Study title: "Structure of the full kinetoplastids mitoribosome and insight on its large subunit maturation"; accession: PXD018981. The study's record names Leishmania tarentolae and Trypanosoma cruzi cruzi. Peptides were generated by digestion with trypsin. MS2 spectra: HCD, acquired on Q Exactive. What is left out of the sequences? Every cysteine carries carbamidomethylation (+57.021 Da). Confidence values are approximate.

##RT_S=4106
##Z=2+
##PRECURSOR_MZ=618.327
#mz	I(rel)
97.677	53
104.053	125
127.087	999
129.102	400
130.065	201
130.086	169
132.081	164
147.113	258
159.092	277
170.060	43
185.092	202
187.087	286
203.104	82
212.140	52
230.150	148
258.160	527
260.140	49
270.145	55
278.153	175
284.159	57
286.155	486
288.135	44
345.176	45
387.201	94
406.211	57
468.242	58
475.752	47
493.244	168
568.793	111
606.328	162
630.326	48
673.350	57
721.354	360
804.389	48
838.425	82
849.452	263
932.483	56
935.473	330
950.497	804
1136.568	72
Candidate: VWTKDLSQMK, 99%
Monoisotopic mass: 1234.6380 Da
Share of listed intensity explained: 65%
Backbone bonds with an ion: 9 of 9
Protein: Chromosome passenger complex (CPC) protein INCENP N terminal (LtaPh_3539500, A0A640KUY9)
Species: Leishmania tarentolae
Order taken from the database: none
Explained peaks:
| m/z | ion |
|---|---|
| 147.113 | y1 |
| 278.153 | y2 |
| 406.211 | y3 |
| 493.244 | y4 |
| 606.328 | y5 |
| 721.354 | y6 |
| 849.452 | y7 |
| 950.497 | y8 |
| 475.752 | y8^2+ |
| 1136.568 | y9 |
| 568.793 | y9^2+ |
| 286.155 | b2 |
| 387.201 | b3 |
| 630.326 | b5 |
| 129.102 | y1-H2O |
| 130.086 | y1-NH3 |
| 260.140 | y2-H2O |
| 932.483 | y8-H2O |
| 258.160 | a2 |
| 212.140 | int(TK-H2O) |
| 230.150 | int(TK) |
| 288.135 | int(WT) |
| 345.176 | int(TKD) |
| 104.053 | immonium M |
| 159.092 | immonium W |